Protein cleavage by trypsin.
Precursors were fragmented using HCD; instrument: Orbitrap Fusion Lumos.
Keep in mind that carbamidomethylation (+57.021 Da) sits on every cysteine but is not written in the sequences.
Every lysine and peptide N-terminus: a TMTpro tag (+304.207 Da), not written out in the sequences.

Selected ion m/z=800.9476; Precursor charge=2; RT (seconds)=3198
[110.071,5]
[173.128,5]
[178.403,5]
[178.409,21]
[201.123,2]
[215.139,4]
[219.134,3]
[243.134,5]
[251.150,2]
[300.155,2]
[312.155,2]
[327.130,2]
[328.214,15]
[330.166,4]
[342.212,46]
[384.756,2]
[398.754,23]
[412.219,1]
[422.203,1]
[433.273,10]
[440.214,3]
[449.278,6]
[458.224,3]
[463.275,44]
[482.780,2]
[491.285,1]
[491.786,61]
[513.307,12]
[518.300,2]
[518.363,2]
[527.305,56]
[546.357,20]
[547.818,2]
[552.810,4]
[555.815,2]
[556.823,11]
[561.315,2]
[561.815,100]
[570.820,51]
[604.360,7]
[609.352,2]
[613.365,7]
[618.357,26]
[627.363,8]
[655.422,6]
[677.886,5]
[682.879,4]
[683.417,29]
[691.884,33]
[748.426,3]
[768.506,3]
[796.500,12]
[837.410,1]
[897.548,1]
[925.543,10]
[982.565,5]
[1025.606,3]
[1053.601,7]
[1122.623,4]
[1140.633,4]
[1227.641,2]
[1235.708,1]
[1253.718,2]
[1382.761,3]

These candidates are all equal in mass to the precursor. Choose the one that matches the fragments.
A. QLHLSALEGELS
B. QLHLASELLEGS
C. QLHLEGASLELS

The answer is QLHLEGASLELS, option C. Totals of matched b and y ions: 10 for A, 5 for B and 17 for C.

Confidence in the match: very high, 99%
Fragment annotation:
* 110.071 = imm H
* 201.123 = y2-18
* 215.139 = int LE-28
* 219.134 = y2
* 243.134 = int LE
* 251.150 = int LH
* 300.155 = int LEG
* 330.166 = y3-18
* 433.273 = b1
* 482.780 = b6-18^2
* 491.786 = b6^2
* 518.300 = b7-18^2
* 518.363 = a2
* 527.305 = b7^2
* 546.357 = b2
* 561.815 = b8-18^2
* 570.820 = b8^2
* 618.357 = b9-18^2
* 627.363 = b9^2
* 655.422 = a3
* 682.879 = b10-18^2
* 683.417 = b3
* 691.884 = b10^2
* 748.426 = b11^2
* 768.506 = a4
* 796.500 = b4
* 897.548 = a5
* 925.543 = b5
* 982.565 = b6
* 1025.606 = a7
* 1053.601 = b7
* 1122.623 = b8-18
* 1140.633 = b8
* 1235.708 = b9-18
* 1253.718 = b9
* 1382.761 = b10